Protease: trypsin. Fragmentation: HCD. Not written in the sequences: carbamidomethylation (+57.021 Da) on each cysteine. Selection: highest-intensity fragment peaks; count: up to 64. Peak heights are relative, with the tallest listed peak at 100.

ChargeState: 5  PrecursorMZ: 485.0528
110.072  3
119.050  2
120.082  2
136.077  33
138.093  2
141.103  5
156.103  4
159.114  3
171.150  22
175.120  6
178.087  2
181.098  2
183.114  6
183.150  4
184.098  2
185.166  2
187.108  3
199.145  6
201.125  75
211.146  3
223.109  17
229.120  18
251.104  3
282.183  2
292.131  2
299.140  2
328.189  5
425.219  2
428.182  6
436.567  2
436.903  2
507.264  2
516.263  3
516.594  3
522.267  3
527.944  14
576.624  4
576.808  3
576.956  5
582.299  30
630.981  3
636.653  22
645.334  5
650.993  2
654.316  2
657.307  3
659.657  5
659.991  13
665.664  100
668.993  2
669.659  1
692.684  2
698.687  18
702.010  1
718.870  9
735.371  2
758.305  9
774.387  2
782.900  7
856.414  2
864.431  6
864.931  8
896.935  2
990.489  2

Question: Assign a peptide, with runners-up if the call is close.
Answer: DLVVSYYQFHRSLRTMSYR, probability 99%

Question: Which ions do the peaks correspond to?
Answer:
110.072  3 Imm-H
119.050  2 unknown
120.082  2 Imm-F
136.077  33 Imm-Y
138.093  2 unknown
141.103  5 unknown
156.103  4 unknown
159.114  3 internal VS-CO
171.150  22 internal VV-CO
175.120  6 y1
178.087  2 unknown
181.098  2 unknown
183.114  6 unknown
183.150  4 unknown
184.098  2 unknown
185.166  2 unknown
187.108  3 internal VS
199.145  6 internal VV
201.125  75 a2
211.146  3 unknown
223.109  17 internal SY-CO
229.120  18 b2
251.104  3 internal SY
282.183  2 unknown
292.131  2 internal YQ
299.140  2 unknown
328.189  5 b3
425.219  2 y3
428.182  6 unknown
436.567  2 unknown
436.903  2 unknown
507.264  2 y8++
516.263  3 unknown
516.594  3 unknown
522.267  3 unknown
527.944  14 y12+++
576.624  4 unknown
576.808  3 y9-NH3++
576.956  5 unknown
582.299  30 y13+++
630.981  3 unknown
636.653  22 y14+++
645.334  5 y10-NH3++
650.993  2 unknown
654.316  2 unknown
657.307  3 y5
659.657  5 unknown
659.991  13 unknown
665.664  100 y15+++
668.993  2 unknown
669.659  1 unknown
692.684  2 unknown
698.687  18 y16+++
702.010  1 unknown
718.870  9 y11-NH3++
735.371  2 unknown
758.305  9 unknown
774.387  2 unknown
782.900  7 y12-NH3++
856.414  2 unknown
864.431  6 y13-NH3++
864.931  8 y13-NH3++ iso1
896.935  2 unknown
990.489  2 unknown

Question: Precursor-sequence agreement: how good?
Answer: The m/z should be 485.0485 in theory, so the error is +8.9 ppm.

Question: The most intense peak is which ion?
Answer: What appears at m/z 665.664 is y15+++, namely the last 15 residues (SYYQFHRSLRTMSYR), charge 3+.

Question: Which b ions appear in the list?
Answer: b2 and b3.

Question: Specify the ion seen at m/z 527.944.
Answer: What appears at m/z 527.944 is y12+++, namely the last 12 residues (QFHRSLRTMSYR), charge 3+.